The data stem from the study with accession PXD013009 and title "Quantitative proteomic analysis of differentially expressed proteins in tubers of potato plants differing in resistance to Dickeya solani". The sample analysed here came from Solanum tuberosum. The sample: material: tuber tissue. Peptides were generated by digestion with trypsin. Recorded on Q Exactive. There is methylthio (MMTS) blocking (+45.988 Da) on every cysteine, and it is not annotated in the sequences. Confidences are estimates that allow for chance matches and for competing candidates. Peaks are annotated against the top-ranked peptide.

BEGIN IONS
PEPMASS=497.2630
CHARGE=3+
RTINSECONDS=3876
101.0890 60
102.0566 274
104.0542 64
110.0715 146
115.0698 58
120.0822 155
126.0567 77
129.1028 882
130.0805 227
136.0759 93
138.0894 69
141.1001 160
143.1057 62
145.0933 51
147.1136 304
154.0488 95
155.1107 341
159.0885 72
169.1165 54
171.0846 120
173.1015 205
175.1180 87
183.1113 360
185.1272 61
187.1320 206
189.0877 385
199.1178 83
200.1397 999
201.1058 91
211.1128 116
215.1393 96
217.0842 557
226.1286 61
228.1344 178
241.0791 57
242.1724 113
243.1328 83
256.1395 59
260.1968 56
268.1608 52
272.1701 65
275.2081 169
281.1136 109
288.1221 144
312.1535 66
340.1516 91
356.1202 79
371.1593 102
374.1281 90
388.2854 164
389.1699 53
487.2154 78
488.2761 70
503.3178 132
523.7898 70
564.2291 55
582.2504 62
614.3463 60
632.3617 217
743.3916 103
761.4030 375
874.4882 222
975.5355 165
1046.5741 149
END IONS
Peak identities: y1 (147.1136), y2 (275.2081), y4 (503.3178), y5 (632.3617), y6 (761.4030), y7 (874.4882), y8 (975.5355), y8 2+ (488.2761), y9 (1046.5741), y9 2+ (523.7898), b2 (228.1344), y1-H2O (129.1028), y5-H2O (614.3463), y6-H2O (743.3916), a2 (200.1397), int(SEAT) (389.1699), Imm-E (102.0566)
Sequence: NLSEATLEEDLKK - confident, 99%
PTMs: none | Monoisotopic mass: 1488.7672 Da | Mass error: +0.0 ppm | Explained intensity: 44% | Cleavages seen: 9 of 12 | Residues whose order the peaks leave open: N1-L2, S3-E4, D10-L11